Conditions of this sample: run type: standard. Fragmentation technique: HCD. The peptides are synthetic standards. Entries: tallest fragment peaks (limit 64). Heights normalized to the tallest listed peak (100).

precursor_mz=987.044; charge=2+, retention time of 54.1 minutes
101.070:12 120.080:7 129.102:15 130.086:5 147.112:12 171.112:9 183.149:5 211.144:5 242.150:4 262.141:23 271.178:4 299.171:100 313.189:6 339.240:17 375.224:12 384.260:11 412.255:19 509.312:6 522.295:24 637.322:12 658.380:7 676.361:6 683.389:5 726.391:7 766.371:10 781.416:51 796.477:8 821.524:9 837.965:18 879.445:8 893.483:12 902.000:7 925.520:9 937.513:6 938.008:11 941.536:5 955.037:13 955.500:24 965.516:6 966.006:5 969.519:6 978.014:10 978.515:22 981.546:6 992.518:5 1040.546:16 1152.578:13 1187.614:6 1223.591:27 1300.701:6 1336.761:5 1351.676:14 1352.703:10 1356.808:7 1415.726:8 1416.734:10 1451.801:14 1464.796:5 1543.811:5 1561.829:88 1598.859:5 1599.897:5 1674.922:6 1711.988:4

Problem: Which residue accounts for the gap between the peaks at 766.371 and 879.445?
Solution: The two peaks differ by 113.074; this matches leucine or isoleucine (L/I), residue mass 113.084.

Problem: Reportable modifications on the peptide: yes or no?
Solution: Yes. Reportable: carbamidomethylation on C9.

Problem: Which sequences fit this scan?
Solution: VAQLPLKAC[Carbamidomethyl]LLEDFLDK
Reliability: 0.99

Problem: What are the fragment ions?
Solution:
m/z 101.070: immonium Q
m/z 120.080: immonium F
m/z 129.102: y1-H2O
m/z 130.086: y1-NH3
m/z 147.112: y1
m/z 171.112: b2
m/z 183.149: LP-CO internal
m/z 211.144: LP internal
m/z 242.150: QL internal
m/z 262.141: y2
m/z 271.178: a3
m/z 299.171: b3
m/z 313.189: AQL internal
m/z 339.240: PLK internal
m/z 375.224: y3
m/z 384.260: a4
m/z 412.255: b4
m/z 509.312: b5
m/z 522.295: y4
m/z 637.322: y5
m/z 676.361: y11++
m/z 683.389: PLKAC[Carbamidomethyl]L internal
m/z 726.391: b13++
m/z 766.371: y6
m/z 781.416: y13++
m/z 821.524: b8
m/z 837.965: y14++
m/z 879.445: y7
m/z 893.483: y15-NH3++
m/z 902.000: y15++
m/z 937.513: y16++
m/z 938.008: y16++ iso1
m/z 978.515: p-NH3++
m/z 981.546: b9
m/z 992.518: y8
m/z 1152.578: y9
m/z 1223.591: y10
m/z 1336.761: b12
m/z 1351.676: y11
m/z 1451.801: b13
m/z 1464.796: y12
m/z 1543.811: y13-H2O
m/z 1561.829: y13
m/z 1598.859: b14
m/z 1674.922: y14